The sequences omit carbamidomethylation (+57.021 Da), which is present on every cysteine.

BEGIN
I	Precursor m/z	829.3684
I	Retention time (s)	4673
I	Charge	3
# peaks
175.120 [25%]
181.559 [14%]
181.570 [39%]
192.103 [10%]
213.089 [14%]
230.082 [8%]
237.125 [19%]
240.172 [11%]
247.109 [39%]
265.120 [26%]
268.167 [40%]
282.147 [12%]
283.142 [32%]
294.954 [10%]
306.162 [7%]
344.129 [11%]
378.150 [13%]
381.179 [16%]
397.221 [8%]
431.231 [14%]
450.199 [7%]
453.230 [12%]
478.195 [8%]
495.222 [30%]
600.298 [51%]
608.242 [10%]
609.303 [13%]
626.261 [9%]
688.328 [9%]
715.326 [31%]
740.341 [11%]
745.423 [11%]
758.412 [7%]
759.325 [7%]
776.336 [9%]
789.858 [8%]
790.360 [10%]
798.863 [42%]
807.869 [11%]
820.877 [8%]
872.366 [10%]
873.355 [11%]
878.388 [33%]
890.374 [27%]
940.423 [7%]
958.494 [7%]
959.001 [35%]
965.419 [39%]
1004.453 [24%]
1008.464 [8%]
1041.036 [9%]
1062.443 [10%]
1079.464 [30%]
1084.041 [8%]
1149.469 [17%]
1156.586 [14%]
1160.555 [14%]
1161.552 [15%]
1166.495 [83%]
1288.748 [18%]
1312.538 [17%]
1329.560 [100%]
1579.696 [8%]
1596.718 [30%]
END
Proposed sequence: YTMPDPANPK[+42.0106]YSNSYDFFMR
Assignment confidence: 99%
Modified residues: acetylation on K10
Calculated monoisotopic mass: 2485.0719 Da
Error: +4.6 ppm
Matched intensity: 71%
Cleavages seen: 14 of 19
Source protein: Aspartate--tRNA ligase, cytoplasmic (DPS1, P04802)
Residues: 456-475
Species: Saccharomyces cerevisiae
Specificity: one end was not made by the enzyme
Explained peaks: y1 at 175.120, int(PD) at 213.089, a2 at 237.125, int(PK[+42.0106]-CO) at 240.172, b2-H2O at 247.109, b2 at 265.120, int(PK[+42.0106]) at 268.167, int(PAN) at 283.142, y2 at 306.162, int(MPD) at 344.129, b3-H2O at 378.150, int(PDPA) at 381.179, int(PK[+42.0106]Y) at 431.231, y3 at 453.230, int(PDPAN) at 495.222, y4 at 600.298, b5 at 608.242, y5 at 715.326, b7 at 776.336, y12-H2O^2+ at 789.858, y12-H2O^2+ M+1 at 790.360, y12^2+ at 798.863, b8-H2O at 872.366, b8-NH3 at 873.355, y6 at 878.388, b8 at 890.374, y7 at 965.419, y8-NH3 at 1062.443, y8 at 1079.464, y9-NH3 at 1149.469, y9 at 1166.495, y10-NH3 at 1312.538, y10 at 1329.560, y12-NH3 at 1579.696, y12 at 1596.718

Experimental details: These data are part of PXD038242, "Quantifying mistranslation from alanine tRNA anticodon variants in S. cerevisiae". Sample species: Saccharomyces cerevisiae. Recorded for this sample: material: cells; medium: medium lacking leucine and uracil. The digest was prepared with trypsin. Tandem mass spectra were obtained on Orbitrap Eclipse by means of HCD fragmentation.